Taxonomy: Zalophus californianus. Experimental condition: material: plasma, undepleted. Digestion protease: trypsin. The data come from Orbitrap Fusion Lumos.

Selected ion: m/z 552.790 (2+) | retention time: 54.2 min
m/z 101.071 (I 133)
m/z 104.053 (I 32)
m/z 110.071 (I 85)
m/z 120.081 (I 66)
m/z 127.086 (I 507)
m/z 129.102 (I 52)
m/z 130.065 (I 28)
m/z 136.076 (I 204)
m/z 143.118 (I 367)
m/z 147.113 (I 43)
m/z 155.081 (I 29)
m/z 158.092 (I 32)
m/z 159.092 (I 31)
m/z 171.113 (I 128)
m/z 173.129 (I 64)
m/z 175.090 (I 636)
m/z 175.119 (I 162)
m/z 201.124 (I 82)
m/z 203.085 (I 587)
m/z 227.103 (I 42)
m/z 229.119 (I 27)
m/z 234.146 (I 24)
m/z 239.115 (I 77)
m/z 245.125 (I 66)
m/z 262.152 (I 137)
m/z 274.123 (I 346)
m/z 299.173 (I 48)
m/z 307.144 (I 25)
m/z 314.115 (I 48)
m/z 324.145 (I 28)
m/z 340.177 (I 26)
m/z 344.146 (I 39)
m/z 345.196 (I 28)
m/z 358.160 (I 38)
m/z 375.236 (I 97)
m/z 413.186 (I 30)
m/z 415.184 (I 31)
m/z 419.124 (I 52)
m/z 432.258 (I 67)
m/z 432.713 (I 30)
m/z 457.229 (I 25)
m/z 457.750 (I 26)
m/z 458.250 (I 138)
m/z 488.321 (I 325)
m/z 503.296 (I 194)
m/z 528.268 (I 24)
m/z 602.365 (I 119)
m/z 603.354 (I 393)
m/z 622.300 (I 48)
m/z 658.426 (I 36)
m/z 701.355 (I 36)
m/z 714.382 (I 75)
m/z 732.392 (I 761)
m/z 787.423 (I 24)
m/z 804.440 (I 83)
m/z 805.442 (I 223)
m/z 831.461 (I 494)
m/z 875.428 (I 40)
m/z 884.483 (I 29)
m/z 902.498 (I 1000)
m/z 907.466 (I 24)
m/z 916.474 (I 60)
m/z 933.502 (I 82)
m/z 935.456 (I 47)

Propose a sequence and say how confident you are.
1) AMAVEDLISR	99%

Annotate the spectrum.
  902.498 y8
  732.392 y6
  175.090 a2
  203.085 b2
  831.461 y7
  603.354 y5
  143.118 int. AV-CO
  274.123 b3
  488.321 y4
  175.119 y1
  262.152 y2
  171.113 int. AV
  375.236 y3
  201.124 int. IS
  714.382 y6-H2O
  245.125 y2-NH3
  173.129 int. IS-CO
  344.146 int. VED
  358.160 int. EDL
  104.053 Imm-M
  158.092 y1-NH3
  415.184 int. AVED
  884.483 y8-H2O
  229.119 int. VE
  457.229 int. VEDL

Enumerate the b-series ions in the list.
b2 and b3.

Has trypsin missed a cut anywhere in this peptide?
Missed sites: 0.